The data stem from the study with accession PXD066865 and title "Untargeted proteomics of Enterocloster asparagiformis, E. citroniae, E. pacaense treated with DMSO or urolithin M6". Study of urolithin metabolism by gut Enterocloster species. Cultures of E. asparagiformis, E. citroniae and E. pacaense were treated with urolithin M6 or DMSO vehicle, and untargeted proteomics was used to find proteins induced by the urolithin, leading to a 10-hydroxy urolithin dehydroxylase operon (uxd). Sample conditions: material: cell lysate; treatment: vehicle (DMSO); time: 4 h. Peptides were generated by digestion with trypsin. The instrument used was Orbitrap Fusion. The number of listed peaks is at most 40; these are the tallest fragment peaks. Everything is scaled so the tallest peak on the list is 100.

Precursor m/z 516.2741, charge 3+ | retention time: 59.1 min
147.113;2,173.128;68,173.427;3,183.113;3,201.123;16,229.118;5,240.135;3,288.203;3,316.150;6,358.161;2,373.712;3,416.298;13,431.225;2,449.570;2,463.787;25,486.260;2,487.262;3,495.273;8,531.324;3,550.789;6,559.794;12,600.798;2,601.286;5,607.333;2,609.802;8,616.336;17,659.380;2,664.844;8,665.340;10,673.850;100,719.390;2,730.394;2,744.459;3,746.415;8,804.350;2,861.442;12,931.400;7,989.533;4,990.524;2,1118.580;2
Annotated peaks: 147.113 is y1 +K | 416.298 is y3 +LR | 531.324 is y4 +D | 659.380 is y5 +Q | 746.415 is y6 +S | 373.712 is y6^2 | 861.442 is y7 +D | 431.225 is y7^2 | 989.533 is y8 +K | 495.273 is y8^2 | 1118.580 is y9 +E | 559.794 is y9^2 | 616.336 is y10^2 +L | 673.850 is y11^2 +D | 449.570 is y11^3 | 730.394 is y12^2 +I | 487.262 is y12^3 | 201.123 is b2 +SI | 316.150 is b3 +D | 550.789 is y9-H2O^2 | 607.333 is y10-H2O^2 | 664.844 is y11-H2O^2 | 665.340 is y11-NH3^2 | 183.113 is b2-H2O | 173.128 is a2 | 229.118 is int. ID | 358.161 is int. DLE
Suggested sequence: SIDLEKDSQDLRK
Assignment confidence: confident, 99%
Molecular formula: C64H111N19O25; Calculated mass: 1545.7999 Da; Precursor mass error: +0.4 ppm; Bonds covered: 11 of 12; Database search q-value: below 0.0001; Source protein: DNA-directed RNA polymerase subunit beta' (rpoC, A0ABV1D724); Position in protein: 191-203; Precursor neutral mass: 1545.800 Da; Order not shown by the fragments: L11-R12